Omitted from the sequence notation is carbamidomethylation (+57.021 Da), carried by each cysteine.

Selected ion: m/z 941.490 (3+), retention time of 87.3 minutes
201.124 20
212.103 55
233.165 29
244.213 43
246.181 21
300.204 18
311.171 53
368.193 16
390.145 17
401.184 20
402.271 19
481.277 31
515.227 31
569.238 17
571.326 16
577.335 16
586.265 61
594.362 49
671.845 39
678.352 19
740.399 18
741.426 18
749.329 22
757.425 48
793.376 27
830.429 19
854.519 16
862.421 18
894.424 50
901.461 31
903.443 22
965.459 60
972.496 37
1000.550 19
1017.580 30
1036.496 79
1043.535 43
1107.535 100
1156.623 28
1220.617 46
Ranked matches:
- LFPNVGLLYPVGM(ox)NALAAATDM(ox)EGVVK	almost certain
Molecular formula: C127H204N30O38S2
Matched intensity: 80%
Backbone bonds with an ion: 13 of 26
Peak identities: internal PN = 212.10; a2+ = 233.17; y2+ = 246.18; internal PNV = 311.17; internal PNVG = 368.19; internal GM(ox)NA = 390.15; internal PVGM(ox) = 401.18; y4+ = 402.27; internal PNVGL = 481.28; internal PVGM(ox)N = 515.23; b5+ = 571.33; internal PVGM(ox)NA = 586.27; internal PNVGLL = 594.36; y6+ = 678.35; b7+ = 741.43; y7+ = 793.38; y8-CH4SO+ = 830.43; b8+ = 854.52; y8+ = 894.42; y9-CH4SO+ = 901.46; y18++ = 903.44; y9+ = 965.46; y10-CH4SO+ = 972.50; b9-NH3+ = 1000.55; b9+ = 1017.58; y10+ = 1036.50; y11-CH4SO+ = 1043.54; y11+ = 1107.54; y12-CH4SO+ = 1156.62; y12+ = 1220.62

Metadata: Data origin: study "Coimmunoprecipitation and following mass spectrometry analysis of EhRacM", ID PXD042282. Sample source (organism): Entamoeba histolytica HM-1:IMSS. Sample details: strain: HM-1:IMSS; material: trophozoites; genotype: empty vector (pEhEx-HA mock); treatment: DSP crosslinking; medium: BIS medium; extract: anti-HA co-immunoprecipitation eluate. The proteins were cleaved with trypsin. The instrument was Orbitrap Fusion Lumos.